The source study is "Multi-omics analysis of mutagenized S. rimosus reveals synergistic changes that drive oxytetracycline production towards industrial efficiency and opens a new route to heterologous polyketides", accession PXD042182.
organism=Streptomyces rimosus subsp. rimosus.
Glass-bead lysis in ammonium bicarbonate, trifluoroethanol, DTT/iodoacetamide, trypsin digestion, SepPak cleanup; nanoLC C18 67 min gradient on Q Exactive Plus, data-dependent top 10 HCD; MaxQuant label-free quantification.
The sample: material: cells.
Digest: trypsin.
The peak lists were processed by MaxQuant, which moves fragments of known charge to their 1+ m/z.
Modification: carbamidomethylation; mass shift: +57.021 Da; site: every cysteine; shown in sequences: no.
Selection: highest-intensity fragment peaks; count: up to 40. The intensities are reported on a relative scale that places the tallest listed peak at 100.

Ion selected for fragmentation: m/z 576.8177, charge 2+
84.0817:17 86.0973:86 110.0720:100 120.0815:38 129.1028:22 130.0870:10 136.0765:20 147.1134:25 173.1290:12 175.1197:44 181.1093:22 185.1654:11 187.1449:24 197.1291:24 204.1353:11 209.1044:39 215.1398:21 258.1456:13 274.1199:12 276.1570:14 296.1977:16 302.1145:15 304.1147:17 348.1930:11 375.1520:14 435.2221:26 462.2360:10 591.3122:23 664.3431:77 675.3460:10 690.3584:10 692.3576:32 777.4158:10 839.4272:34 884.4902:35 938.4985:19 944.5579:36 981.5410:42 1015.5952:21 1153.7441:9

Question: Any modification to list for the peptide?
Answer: No modifications to list.

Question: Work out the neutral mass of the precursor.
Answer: From (m/z − 1.00728) × 2 we get 1151.621 Da.

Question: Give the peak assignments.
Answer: 86.0973 immonium L/I, 120.0815 immonium F, 839.4272 y9, 692.3576 y8, 435.2221 y5, 147.1134 y1, 197.1291 b2-18, 187.1449 a2, 591.3122 y7, 129.1028 y1-18, 215.1398 b2, 938.4985 y10, 84.0817 immonium K-17, 296.1977 b3-18, 258.1456 TGV internal, 204.1353 y2, 348.1930 y4, 130.0870 y1-17

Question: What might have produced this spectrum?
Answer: LTVFTGVSGSGK (prob. 0.90); ITVFTGVSGSGK (prob. 0.05)
I/L variants: identical fragment masses.

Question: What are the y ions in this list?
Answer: y1, y2, y4, y5, y7, y8, y9 and y10.

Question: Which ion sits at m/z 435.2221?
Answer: m/z 435.2221 = y5; the last 5 residues (SGSGK), charge 1+.